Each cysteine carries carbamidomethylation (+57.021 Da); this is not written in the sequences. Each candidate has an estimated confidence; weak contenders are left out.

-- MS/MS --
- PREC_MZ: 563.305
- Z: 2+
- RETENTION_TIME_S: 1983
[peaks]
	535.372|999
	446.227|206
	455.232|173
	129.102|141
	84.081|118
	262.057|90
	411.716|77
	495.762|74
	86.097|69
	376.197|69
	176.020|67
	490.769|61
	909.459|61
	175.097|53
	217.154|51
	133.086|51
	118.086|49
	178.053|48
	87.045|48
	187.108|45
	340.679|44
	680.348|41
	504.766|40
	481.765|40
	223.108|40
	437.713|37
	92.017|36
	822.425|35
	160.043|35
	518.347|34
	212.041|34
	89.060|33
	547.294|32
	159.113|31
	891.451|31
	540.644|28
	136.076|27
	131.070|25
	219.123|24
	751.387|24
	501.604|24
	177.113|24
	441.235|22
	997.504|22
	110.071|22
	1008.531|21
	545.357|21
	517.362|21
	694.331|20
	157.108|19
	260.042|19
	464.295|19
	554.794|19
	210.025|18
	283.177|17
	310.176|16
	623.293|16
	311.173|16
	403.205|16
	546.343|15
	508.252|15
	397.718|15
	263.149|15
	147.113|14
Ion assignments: 118.086 [y1 +V] | 217.154 [y2 +V] | 997.504 [y9] | 680.348 [b5] | 340.679 [b5²⁺] | 751.387 [b6 +A] | 376.197 [b6²⁺] | 822.425 [b7 +A] | 411.716 [b7²⁺] | 909.459 [b8 +S] | 455.232 [b8²⁺] | 1008.531 [b9 +V] | 504.766 [b9²⁺] | 403.205 [b7-NH3²⁺] | 891.451 [b8-H2O] | 446.227 [b8-H2O²⁺] | 495.762 [b9-H2O²⁺] | 554.794 [p-NH3²⁺] | 84.081 [imm(K-NH3)] | 86.097 [imm(L/I)] | 110.071 [imm(H)]
Proposed peptide: KWDLHAASVV
ID confidence: 99%
Theoretical neutral mass: 1124.5978 Da; Backbone bonds with an ion: 6 of 9; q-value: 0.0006; Organism: Homo sapiens; Precursor neutral mass: 1124.595 Da; Peptide ends: one end was not made by the enzyme; Residues whose order the peaks leave open: W2-H5

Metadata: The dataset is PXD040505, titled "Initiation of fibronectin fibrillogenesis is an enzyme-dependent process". Sampled organism(s): Homo sapiens. Digestion of the proteins employed trypsin. Fragmentation by HCD.